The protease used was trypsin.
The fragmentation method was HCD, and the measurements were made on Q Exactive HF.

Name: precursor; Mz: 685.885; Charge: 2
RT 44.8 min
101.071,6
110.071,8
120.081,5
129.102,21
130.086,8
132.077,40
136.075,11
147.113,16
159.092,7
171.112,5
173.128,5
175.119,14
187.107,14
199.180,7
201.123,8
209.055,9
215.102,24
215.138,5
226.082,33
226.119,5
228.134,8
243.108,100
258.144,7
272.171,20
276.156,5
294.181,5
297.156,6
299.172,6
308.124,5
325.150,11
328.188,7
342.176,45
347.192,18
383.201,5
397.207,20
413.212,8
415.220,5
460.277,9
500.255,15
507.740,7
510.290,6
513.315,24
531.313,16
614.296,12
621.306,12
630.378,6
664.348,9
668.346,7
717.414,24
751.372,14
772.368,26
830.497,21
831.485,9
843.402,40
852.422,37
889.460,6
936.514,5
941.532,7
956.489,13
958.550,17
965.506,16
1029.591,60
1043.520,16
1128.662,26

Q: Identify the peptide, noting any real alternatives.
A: NQVAQLSVAIAEK (0.99)

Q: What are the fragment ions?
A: [(101.071, "imm Q"), (129.102, "y1-18"), (130.086, "y1-17"), (147.113, "y1"), (171.112, "internal VA"), (173.128, "internal LS-28"), (187.107, "internal SV"), (201.123, "internal LS"), (226.082, "b2-17"), (228.134, "internal QV"), (243.108, "b2"), (258.144, "y2-18"), (276.156, "y2"), (299.172, "internal QVA"), (325.150, "b3-17"), (342.176, "b3"), (347.192, "y3"), (413.212, "b4"), (460.277, "y4"), (531.313, "y5"), (630.378, "y6"), (717.414, "y7"), (830.497, "y8"), (941.532, "y9-17"), (958.550, "y9"), (1029.591, "y10"), (1128.662, "y11")]
Probably co-isolated: DVISIASANPNNR (2+, m/z 685.85): y1 175.119, b2 215.102, b3 328.188, b4 415.220, y4 500.255, y5 614.296, y7 772.368, y8 843.402, y9 956.489, y10 1043.520